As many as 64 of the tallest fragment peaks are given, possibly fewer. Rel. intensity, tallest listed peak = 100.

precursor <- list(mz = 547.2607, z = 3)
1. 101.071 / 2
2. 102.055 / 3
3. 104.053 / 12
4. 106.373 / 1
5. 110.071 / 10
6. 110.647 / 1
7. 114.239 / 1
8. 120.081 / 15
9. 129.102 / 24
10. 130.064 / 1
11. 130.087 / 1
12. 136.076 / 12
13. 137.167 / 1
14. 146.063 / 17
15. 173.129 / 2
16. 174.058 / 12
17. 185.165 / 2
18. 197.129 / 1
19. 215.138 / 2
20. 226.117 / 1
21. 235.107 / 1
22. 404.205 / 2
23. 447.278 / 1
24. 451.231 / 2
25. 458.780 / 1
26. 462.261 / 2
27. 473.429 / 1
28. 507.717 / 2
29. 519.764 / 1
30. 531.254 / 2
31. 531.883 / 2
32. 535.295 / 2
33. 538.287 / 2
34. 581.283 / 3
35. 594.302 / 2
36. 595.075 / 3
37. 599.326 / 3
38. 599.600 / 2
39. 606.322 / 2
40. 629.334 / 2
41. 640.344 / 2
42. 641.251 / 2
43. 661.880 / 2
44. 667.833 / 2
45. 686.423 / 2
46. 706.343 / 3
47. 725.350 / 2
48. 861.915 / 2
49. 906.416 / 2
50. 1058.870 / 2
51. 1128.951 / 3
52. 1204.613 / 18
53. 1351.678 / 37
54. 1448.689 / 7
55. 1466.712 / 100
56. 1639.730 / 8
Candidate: [Acetyl]-MDFSRQSFHRSLS (prob. 0.85); else something unlisted (prob. 0.15)
Modifications: acetylation on the N-terminus | Theoretical neutral mass: 1638.7573 Da | Intensity explained: 69% | Protein match: Keratin, type I cytoskeletal 20 (Krt20, Q9D312) | Residues: 1-13
Fragment ions: y4 = 462.261; y5 +H = 599.326; y10 = 1204.613; y11 +F = 1351.678; y11^3 = 451.231; y12 +D = 1466.712; b1 +[Acetyl]-M = 174.058; y10-NH3^2 = 594.302; y11-NH3^2 = 667.833; y12-H2O = 1448.689; y12-NH3^2 = 725.350; a1 = 146.063; int FS = 235.107; Q immonium = 101.071; M immonium = 104.053; H immonium = 110.071; F immonium = 120.081

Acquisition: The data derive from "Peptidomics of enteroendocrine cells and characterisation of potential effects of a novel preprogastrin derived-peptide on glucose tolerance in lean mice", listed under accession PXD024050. Source organism: Mus musculus. The experiment did not involve protease digestion of the sample. The spectra were recorded on Q Exactive.